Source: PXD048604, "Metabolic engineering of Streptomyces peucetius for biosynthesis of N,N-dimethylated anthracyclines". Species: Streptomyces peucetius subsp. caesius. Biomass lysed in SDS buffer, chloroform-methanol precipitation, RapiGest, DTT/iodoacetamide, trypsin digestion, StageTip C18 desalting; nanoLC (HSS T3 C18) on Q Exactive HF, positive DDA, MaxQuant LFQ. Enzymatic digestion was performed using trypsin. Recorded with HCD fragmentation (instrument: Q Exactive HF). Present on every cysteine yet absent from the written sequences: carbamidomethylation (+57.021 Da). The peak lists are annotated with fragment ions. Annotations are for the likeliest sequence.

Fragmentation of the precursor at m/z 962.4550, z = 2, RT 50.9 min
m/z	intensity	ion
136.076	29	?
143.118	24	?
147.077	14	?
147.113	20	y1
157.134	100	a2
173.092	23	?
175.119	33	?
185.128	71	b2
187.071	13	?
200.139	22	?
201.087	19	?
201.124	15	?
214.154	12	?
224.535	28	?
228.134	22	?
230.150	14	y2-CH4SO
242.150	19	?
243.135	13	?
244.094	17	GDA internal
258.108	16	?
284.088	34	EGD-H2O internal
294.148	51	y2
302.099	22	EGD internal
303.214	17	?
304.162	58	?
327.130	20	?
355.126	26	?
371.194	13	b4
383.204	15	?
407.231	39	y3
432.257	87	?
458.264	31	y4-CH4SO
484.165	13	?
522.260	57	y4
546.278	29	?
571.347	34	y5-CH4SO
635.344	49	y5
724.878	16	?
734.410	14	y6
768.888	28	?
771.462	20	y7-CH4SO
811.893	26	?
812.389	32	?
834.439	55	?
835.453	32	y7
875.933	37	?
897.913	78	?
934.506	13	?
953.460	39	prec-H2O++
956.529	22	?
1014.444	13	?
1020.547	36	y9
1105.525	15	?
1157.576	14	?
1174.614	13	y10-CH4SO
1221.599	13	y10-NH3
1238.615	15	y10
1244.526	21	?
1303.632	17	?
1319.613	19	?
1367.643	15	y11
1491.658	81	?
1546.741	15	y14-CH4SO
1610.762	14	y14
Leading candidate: ALEGDAEW[Dioxidation]GQTVLDLM[Oxidation]K 0.90
Formula: C82H130N20O31S
Monoisotopic mass: 1922.8932 Da
Matched intensity: 42%
Protein match: Elongation factor Tu (tuf, A0ABY6ICY7)
Neutral mass: 1922.895 Da
Order not shown by the fragments: A1-L2, D5-A6, G9-Q10